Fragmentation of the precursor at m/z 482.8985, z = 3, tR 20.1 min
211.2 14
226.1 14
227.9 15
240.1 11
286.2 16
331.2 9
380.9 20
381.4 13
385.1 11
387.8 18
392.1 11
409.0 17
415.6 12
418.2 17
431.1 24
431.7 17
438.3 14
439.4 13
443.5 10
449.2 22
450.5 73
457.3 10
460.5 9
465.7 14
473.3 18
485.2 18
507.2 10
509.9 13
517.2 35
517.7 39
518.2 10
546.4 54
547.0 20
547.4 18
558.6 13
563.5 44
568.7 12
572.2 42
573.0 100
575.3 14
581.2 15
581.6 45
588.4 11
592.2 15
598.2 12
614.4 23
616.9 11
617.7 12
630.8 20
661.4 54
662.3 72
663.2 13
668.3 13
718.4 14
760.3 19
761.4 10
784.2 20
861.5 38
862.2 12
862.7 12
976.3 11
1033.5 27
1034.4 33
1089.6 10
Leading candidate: GEVQGDTVDKQDR [99%]
Intensity explained: 27%; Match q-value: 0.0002
Annotation:
- y3, 418.2
- y4, 546.4
- y5, 661.4
- y5^2, 331.2
- y6, 760.3
- y6^2, 380.9
- y7, 861.5
- y9, 1033.5
- y9^2, 517.7
- y10^2, 581.6
- y11^2, 630.8
- b3, 286.2
- y6+i, 761.4

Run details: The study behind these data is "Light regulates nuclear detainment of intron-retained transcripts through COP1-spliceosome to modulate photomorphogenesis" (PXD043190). Material from Arabidopsis thaliana was analysed. Sample conditions: genotype: DCS6 overexpression (YFP tag); treatment: immunoprecipitation bait DCS6 (YFP tag). The digestion used trypsin. Fragment spectra were generated by HCD and measured on Orbitrap Fusion. Fragments were measured at unit resolution, so match them within 0.5 m/z.